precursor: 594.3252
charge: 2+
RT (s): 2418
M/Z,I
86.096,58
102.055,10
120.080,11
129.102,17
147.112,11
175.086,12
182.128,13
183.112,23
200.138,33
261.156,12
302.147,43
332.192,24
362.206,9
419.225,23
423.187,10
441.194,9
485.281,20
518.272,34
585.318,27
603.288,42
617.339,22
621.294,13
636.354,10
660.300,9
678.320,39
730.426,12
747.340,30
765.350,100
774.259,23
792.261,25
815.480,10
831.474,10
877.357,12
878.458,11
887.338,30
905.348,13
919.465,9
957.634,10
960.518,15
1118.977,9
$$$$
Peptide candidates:
* QVETIVWANK	0.99
Monoisotopic mass: 1186.6346 Da; Precursor error: +1.0 ppm; Intensity explained: 34%; Cleavages seen: 8 of 9; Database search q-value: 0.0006; Measured neutral mass: 1186.636 Da; Order not shown by the fragments: Q1-V2
Fragment annotation:
147.112 y1
261.156 y2
332.192 y3
518.272 y4
617.339 y5
730.426 y6
831.474 y7
960.518 y8
129.102 y1-H2O
441.194 b4-NH3
200.138 a2
585.318 precursor-H2O++
86.096 L/I immonium
102.055 E immonium

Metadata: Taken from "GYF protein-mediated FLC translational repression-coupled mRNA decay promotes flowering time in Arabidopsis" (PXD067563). The sample comes from Arabidopsis thaliana. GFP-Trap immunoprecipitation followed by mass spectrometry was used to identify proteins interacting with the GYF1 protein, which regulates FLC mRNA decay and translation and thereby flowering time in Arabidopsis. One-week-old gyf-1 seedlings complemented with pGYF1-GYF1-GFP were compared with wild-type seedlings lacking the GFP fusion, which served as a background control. Sample details: material: seedlings; time: 1 week old; genotype: wild type; treatment: GFP-Trap pull-down; extract: GFP-Trap immunoprecipitate, on-bead digest. Protein cleavage by trypsin. Note that the data were acquired on Orbitrap Eclipse with HCD fragmentation.